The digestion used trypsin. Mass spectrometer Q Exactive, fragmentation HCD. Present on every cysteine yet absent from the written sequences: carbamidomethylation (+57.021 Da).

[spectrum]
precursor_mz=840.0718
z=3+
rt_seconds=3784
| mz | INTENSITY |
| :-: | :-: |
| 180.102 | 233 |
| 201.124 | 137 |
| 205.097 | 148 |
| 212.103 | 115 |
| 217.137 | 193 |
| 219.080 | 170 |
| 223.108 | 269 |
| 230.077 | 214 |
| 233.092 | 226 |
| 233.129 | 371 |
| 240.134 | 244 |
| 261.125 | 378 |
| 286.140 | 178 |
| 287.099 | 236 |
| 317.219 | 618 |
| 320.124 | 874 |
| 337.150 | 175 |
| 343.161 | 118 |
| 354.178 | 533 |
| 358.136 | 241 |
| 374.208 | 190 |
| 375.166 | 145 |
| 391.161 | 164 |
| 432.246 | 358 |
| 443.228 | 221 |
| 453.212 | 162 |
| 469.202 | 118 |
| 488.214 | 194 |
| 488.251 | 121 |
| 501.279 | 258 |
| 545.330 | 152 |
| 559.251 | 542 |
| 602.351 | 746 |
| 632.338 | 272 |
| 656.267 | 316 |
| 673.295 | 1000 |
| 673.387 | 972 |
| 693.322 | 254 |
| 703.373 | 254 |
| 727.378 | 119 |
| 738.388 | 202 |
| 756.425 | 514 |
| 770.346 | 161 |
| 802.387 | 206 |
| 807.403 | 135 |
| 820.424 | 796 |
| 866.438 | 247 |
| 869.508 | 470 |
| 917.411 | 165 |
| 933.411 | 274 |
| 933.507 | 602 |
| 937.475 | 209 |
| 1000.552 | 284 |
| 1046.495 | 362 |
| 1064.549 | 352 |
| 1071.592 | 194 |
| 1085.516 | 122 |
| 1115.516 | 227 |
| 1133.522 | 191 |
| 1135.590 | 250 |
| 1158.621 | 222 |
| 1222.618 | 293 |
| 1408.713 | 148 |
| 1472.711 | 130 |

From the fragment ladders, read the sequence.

For the precursor at m/z 840.0718 in charge state 3+, the neutral mass is 2517.194 Da.

In the y series, reading runs from the C-terminus and begins at water plus a proton (19.018):
y? 317.219: +298.201 = unidentified residues
y? 432.246: +115.027 = D
y? 545.330: +113.084 = L/I
y? 602.351: +57.021 = G
y? 673.387: +71.036 = A
y? 820.424: +147.037 = M(+15.99)
y? 933.507: +113.083 = L/I
y? 1064.549: +131.042 = M
y? 1135.590: +71.041 = A
y? 1222.618: +87.028 = S
y? 1472.711: +250.093 = perhaps S + Y (order unknown)
From the last y ion to the whole peptide (MH+): 1045.49 = unidentified residues

Reading the b ions from the N-terminus, with a proton (1.007) as the start:
b2 205.097: +204.090 = perhaps F + G (order unknown)
b3 320.124: +115.027 = D
b5 488.214: +168.090 = perhaps A + P (order unknown)
b6 559.251: +71.037 = A
b7 673.295: +114.044 = N
b8 770.346: +97.051 = P
b9 933.411: +163.065 = Y
b10 1046.495: +113.084 = L/I
b11 1133.522: +87.027 = S

Between the cleavages of b 1133.522 and y 1222.618, by the precursor mass: 163.07 = Y

Result: [gap 204.090]D[gap 168.090]ANPYLSYSAMLM(ox)AGLD[gap 298.201], incomplete where a mass is shown. I and L are not distinguished.

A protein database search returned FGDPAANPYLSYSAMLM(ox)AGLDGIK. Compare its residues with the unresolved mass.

The gap of 204.090 is FG, calculated 204.090.
The gap of 168.090 is PA, calculated 168.090.
The gap of 298.201 is GIK, calculated 298.200.
Its calculated mass is 2517.192 Da, and the precursor gives 2517.194.

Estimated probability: 0.99
Fragment annotation: 201.124 is int(LS); 205.097 is b2; 212.103 is int(NP); 219.080 is int(M(ox)A); 233.129 is int(PY-CO); 240.134 is int(PAA); 261.125 is int(PY); 286.140 is int(GLD); 317.219 is y3; 320.124 is b3; 343.161 is int(GLDG); 354.178 is int(PAAN); 374.208 is int(PYL); 375.166 is int(NPY); 432.246 is y4; 488.214 is b5; 488.251 is int(NPYL); 545.330 is y5; 559.251 is b6; 602.351 is y6; 656.267 is b7-NH3; 673.295 is b7; 673.387 is y7; 756.425 is y8-CH4SO; 770.346 is b8; 820.424 is y8; 869.508 is y9-CH4SO; 933.411 is b9; 933.507 is y9; 1000.552 is y10-CH4SO; 1046.495 is b10; 1064.549 is y10; 1071.592 is y11-CH4SO; 1115.516 is b11-H2O; 1133.522 is b11; 1135.590 is y11; 1158.621 is y12-CH4SO; 1222.618 is y12; 1408.713 is y14-CH4SO; 1472.711 is y14
Probable co-eluting peptide: NDGALGVITDFTDIM(ox)AYAGNTAAAK (3+), giving 230.077 is b2; 287.099 is b3; 358.136 is b4; 632.338 is y7; 703.373 is y8; 866.438 is y9; 937.475 is y10